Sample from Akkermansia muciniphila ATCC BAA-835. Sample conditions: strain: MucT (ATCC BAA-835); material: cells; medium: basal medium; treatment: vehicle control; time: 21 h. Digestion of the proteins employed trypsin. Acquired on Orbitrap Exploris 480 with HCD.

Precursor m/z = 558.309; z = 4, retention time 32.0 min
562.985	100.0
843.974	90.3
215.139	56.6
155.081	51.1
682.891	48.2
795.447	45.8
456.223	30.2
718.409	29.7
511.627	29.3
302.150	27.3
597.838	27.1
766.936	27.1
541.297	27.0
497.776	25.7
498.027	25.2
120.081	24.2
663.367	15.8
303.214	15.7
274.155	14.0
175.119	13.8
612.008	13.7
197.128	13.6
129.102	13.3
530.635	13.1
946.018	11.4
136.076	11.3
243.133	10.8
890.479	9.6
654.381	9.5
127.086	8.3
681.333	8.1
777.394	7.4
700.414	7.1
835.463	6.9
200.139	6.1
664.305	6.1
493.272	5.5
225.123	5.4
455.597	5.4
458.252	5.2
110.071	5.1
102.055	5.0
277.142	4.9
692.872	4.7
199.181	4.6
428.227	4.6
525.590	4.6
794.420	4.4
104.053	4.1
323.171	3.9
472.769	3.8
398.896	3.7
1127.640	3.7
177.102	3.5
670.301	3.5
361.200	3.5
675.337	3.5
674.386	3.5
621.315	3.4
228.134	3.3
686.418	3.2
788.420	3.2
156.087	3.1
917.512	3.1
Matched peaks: a(1) at 102.055, immonium H at 110.071, immonium F at 120.081, internal-PG-CO at 127.086, internal-PG at 155.081, internal-PG M+1 at 156.087, y(1) at 175.119, a(2) at 215.139, b(2)-H2O at 225.123, b(2) at 243.133, internal-PGF at 302.150, y(2) at 303.214, internal-PGPA at 323.171, y(9)^3 at 361.200, y(10)^3 at 398.896, y(12)^3 at 455.597, internal-PGFPG at 456.223, y(8)^2 at 472.769, y(19)^4 at 497.776, y(19)^4 M+1 at 498.027, y(14)^3 at 511.627, y(15)^3 at 530.635, y(9)^2 at 541.297, y(16)^3 at 562.985, y(10)^2 at 597.838, y(17)^3 at 612.008, y(11)^2 at 654.381, y(19)^3 at 663.367, y(6) at 675.337, y(12)^2 at 682.891, y(13)^2 at 718.409, y(14)^2 at 766.936, b(8)-H2O at 777.394, y(7) at 788.420, y(15)^2 at 795.447, y(16)-NH3^2 at 835.463, y(16)^2 at 843.974, y(17)^2 at 917.512, y(18)^2 at 946.018
Potential peptides:
1) ELPGFPGPAGLIHRLDGAEKR, probability 99%
PTMs: none | Formula: C100H160N30O28 | Share of listed intensity explained: 84% | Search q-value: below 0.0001 | Protein: Uncharacterized protein (Amuc_1065, B2UR06) | Measured neutral mass: 2229.207 Da | Stretches of unproven order: E1-L2, D16-E19